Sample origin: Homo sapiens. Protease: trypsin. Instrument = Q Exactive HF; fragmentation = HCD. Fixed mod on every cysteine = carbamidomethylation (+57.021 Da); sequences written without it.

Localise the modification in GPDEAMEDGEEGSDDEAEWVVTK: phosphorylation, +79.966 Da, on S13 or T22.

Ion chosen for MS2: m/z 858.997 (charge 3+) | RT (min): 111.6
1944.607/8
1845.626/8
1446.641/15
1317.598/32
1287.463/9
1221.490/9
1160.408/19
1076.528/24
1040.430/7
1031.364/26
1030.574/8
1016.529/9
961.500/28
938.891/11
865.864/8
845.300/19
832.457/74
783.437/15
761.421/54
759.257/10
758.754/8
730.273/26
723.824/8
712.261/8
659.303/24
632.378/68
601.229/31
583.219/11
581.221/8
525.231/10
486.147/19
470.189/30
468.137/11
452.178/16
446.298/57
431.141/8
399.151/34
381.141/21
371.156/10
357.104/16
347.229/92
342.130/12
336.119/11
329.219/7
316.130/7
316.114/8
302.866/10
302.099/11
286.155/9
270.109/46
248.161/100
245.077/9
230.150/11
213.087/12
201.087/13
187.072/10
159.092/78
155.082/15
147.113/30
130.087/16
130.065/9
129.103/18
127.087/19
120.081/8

Position of the modification: S13. Written out: GPDEAMEDGEEGS[Phospho]DDEAEWVVTK. S13, not T22, is consistent with y2 at 248.161, y3 at 347.229 and y7 at 832.457.

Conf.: 0.99
Fragment ions:
mz,ion
127.09,a2
129.10,y1-H2O
130.09,y1-NH3
147.11,y1
155.08,b2
159.09,imm(W)
187.07,internal GE
201.09,internal EA
213.09,internal PD
230.15,y2-H2O
245.08,internal DE
248.16,y2
270.11,b3
286.16,internal WV
302.10,internal EDG
316.11,internal DEA
316.13,internal EW
329.22,y3-H2O
342.13,internal PDE
347.23,y3
371.16,a4
381.14,b4-H2O
399.15,b4
431.14,internal EDGE
446.30,y4
452.18,b5-H2O
470.19,b5
583.22,b6-H2O
601.23,b6
632.38,y5
659.30,y12-H3PO4++
712.26,b7-H2O
723.82,y13-H3PO4++
730.27,b7
761.42,y6
832.46,y7
845.30,b8
938.89,y17-H3PO4++
961.50,y8
1031.36,b10
1076.53,y9
1160.41,b11
1317.60,y12-H3PO4
1446.64,y13-H3PO4
1845.63,b18-H3PO4